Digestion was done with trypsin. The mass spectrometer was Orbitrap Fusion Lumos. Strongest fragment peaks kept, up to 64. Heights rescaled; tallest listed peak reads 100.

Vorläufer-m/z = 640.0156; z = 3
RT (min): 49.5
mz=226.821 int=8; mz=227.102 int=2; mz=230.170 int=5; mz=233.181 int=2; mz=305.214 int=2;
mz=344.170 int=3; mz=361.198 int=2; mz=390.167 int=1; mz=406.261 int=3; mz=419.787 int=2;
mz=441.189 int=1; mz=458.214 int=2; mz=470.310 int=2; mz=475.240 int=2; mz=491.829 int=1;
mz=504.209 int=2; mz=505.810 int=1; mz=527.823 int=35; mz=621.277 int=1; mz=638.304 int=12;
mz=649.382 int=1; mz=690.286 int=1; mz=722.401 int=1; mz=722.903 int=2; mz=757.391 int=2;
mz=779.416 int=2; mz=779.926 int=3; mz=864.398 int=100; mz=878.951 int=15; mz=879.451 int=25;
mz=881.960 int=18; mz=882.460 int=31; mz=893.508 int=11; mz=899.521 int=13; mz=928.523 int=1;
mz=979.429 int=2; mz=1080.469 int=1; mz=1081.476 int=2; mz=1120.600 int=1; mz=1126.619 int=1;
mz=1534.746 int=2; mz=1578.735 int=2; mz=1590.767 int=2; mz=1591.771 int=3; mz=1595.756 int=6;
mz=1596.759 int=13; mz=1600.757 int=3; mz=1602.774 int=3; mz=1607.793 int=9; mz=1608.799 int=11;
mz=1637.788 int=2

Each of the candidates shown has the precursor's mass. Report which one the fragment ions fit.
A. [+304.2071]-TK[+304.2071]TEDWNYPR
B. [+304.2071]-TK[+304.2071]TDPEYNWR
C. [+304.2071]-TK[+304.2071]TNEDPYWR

It's B: [+304.2071]-TK[+304.2071]TDPEYNWR. How many b and y ions match? 5 for A, 12 for B and 7 for C.

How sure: 0.99
Annotated peaks: 361.198 y2+ +WR | 475.240 y3+ +N | 638.304 y4+ +Y | 864.398 y6+ +PE | 979.429 y7+ +D | 1080.469 y8+ +T | 406.261 b1+ +[+304.2071]-T | 419.787 b2++ +K[+304.2071] | 470.310 b3++ +T | 527.823 b4++ +D | 722.401 b7++ +PEY | 779.416 b8++ +N | 344.170 y2-NH3+ | 458.214 y3-NH3+ | 621.277 y4-NH3+ | 227.102 internal PE | 390.167 internal PEY | 504.209 internal PEYN | 649.382 internal K[+304.2071]TD | 690.286 internal PEYNW | 305.214 intact tag | 722.903 b7++ M+1 | 1081.476 y8+ M+1